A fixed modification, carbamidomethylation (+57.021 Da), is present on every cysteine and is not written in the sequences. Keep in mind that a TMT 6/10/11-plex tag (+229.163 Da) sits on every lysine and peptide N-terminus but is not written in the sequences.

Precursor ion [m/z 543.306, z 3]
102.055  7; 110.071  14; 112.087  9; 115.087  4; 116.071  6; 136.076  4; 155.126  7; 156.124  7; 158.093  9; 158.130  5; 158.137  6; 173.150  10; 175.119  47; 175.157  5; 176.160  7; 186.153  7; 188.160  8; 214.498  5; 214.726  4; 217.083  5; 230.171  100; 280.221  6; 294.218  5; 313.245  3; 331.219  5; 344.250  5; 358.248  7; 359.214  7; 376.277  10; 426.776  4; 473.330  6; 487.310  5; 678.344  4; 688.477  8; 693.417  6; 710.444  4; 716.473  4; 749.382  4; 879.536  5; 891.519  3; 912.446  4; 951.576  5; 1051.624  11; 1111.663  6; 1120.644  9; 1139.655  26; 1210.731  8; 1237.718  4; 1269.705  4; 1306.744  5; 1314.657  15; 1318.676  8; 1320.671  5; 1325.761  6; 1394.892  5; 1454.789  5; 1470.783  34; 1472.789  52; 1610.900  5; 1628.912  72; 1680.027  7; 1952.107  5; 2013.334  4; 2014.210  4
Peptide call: EKYATSVSER
Reliability: almost certain, 99%
Formula: C65[13C]8H120N16[15N]2O23 | Explained intensity: 37% | Cleavages seen: 7 of 9 | Source protein: Rab11 family-interacting protein 1 (RAB11FIP1, Q6WKZ4) | Residues: 50-59 | Measured neutral mass: 1626.896 Da
Peak annotations:
230.171	intact tag
175.119	y1
1051.624	b5
1120.644	b6-H2O
158.093	y1-NH3
112.087	immonium R-NH3
688.477	a2
102.055	immonium E
359.214	b1
879.536	b3
331.219	a1
1306.744	b8-H2O
136.076	immonium Y
716.473	b2
749.382	y7
678.344	y6
1237.718	b7
1269.705	y9
912.446	y8

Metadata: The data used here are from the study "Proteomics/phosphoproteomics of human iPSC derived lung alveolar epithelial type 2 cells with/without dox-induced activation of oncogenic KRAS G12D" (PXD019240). The sample comes from Homo sapiens. Sample details: strain: iPSC line with NKX2-1 GFP and SFTPC tdTomato reporters; material: iPSC-derived alveolar epithelial type 2 cells; genotype: doxycycline-inducible KRAS G12D in AAVS1; extract: whole proteome; tmt mix: doxycycline vs vehicle. Proteins were cut into peptides with trypsin. MS/MS acquired on Q Exactive HF-X. The software merged each recognised isotope cluster into one peak at charge 1.